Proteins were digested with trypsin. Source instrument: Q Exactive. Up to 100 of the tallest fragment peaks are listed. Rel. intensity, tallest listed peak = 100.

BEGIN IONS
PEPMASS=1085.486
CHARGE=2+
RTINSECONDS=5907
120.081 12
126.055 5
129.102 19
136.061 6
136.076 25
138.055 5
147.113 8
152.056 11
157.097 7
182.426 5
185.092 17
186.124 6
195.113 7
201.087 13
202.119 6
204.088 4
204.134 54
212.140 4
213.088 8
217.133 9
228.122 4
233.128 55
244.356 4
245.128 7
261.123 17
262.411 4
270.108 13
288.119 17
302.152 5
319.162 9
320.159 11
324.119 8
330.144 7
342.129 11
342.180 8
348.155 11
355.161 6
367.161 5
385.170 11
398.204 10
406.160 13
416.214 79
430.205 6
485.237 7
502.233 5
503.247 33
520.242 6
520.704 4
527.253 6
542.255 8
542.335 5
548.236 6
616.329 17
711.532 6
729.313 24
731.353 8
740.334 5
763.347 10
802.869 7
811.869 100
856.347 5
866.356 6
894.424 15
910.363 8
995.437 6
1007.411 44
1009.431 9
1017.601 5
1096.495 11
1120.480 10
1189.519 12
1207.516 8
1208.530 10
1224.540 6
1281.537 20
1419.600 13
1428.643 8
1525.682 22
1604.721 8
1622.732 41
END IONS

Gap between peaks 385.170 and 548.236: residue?
The spacing of 163.066 matches tyrosine (Y), whose residue mass is 163.063.

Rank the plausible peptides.
1) AESPYPPFGGASDYDLSPDGK 99%

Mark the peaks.
| m/z | ion |
|---|---|
| 120.081 | imm(F) |
| 129.102 | y1-H2O |
| 136.076 | imm(Y) |
| 147.113 | y1 |
| 157.097 | internal SP-CO |
| 185.092 | internal SP |
| 186.124 | y2-H2O |
| 195.113 | internal PP |
| 201.087 | b2 |
| 204.134 | y2 |
| 213.088 | internal PD |
| 217.133 | internal PF-CO |
| 233.128 | internal PY-CO |
| 245.128 | internal PF |
| 261.123 | internal PY |
| 270.108 | b3-H2O |
| 288.119 | b3 |
| 302.152 | internal PFG |
| 319.162 | y3 |
| 330.144 | internal SPY-H2O |
| 342.180 | internal PPF |
| 348.155 | internal SPY |
| 367.161 | b4-H2O |
| 385.170 | b4 |
| 398.204 | y4-H2O |
| 416.214 | y4 |
| 485.237 | y5-H2O |
| 503.247 | y5 |
| 520.242 | a5 |
| 548.236 | b5 |
| 616.329 | y6 |
| 731.353 | y7 |
| 763.347 | y15++ |
| 802.869 | y16-H2O++ |
| 811.869 | y16++ |
| 894.424 | y8 |
| 1207.516 | y12-NH3 |
| 1208.530 | y12-NH3 13C |
| 1224.540 | y12 |
| 1428.643 | y14 |
| 1525.682 | y15 |
| 1604.721 | y16-H2O |
| 1622.732 | y16 |

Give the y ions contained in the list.
y1, y2, y3, y4, y5, y6, y7, y8, y12, y14, y15 and y16.